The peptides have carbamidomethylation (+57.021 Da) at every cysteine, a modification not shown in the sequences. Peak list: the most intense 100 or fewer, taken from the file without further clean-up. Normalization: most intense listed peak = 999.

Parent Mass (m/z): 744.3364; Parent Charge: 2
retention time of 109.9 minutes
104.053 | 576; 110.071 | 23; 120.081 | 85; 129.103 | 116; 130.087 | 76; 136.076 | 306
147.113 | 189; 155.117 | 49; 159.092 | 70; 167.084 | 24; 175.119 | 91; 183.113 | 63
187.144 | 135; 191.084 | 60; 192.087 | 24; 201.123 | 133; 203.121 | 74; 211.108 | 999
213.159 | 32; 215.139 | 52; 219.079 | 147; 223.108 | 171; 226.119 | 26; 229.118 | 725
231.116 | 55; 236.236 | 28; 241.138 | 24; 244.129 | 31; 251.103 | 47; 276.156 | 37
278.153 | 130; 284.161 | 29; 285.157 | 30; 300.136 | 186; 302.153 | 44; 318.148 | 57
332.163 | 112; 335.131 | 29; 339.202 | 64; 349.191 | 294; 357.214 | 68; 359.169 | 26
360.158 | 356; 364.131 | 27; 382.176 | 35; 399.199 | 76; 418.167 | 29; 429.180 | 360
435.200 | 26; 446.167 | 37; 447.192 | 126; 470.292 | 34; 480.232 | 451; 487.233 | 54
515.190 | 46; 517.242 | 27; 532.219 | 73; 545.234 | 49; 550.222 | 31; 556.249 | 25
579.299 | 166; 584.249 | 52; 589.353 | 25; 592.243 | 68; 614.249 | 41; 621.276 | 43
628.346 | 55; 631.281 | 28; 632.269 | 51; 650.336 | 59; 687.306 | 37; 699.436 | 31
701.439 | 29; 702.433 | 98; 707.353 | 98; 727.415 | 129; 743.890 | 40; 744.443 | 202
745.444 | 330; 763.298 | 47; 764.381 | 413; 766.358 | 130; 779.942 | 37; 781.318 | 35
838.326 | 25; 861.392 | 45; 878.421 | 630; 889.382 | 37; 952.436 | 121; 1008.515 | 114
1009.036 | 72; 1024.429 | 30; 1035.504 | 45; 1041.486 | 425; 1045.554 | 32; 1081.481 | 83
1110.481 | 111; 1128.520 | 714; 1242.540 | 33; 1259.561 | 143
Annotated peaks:
  147.113 y1 +K
  278.153 y2 +M
  349.191 y3 +A
  480.232 y4 +M
  579.299 y5 +V
  650.336 y6 +A
  707.353 y7 +G
  764.381 y8 +G
  878.421 y9 +N
  1041.486 y10 +Y
  1128.520 y11 +S
  1259.561 y12 +M
  229.118 b2 +[Acetyl]-SV
  360.158 b3 +M
  447.192 b4 +S
  781.318 b7 +YNG
  129.103 y1-H2O
  130.087 y1-NH3
  861.392 y9-NH3
  556.249 y11-NH3 2+
  1242.540 y12-NH3
  621.276 y12-H2O 2+
  211.108 b2-H2O
  429.180 b4-H2O
  592.243 b5-H2O
  763.298 b7-H2O
  201.123 a2
  332.163 a3
  191.084 internal-MS-CO
  203.121 internal-VM-CO
  219.079 internal-MS
  223.108 internal-SY-CO
  231.116 internal-VM
  251.103 internal-SY
  285.157 internal-GGAV
  300.136 internal-VMS-H2O
  302.153 internal-AVM
  318.148 internal-VMS
  104.053 imm. M
  136.076 imm. Y
Sequence: [Acetyl]-SVMSYNGGAVMAMK [99%]
Calculated mass: 1486.6618 Da | Cleavages seen: 12 of 13 | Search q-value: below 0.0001 | Observed mass: 1486.658 Da | Order taken from the database: S1-V2

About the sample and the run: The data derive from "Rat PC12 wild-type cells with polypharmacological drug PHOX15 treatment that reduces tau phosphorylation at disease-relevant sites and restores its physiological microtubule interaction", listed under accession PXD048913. Biological source: Rattus norvegicus. Cleavage enzyme: trypsin. MS instrument: Q Exactive.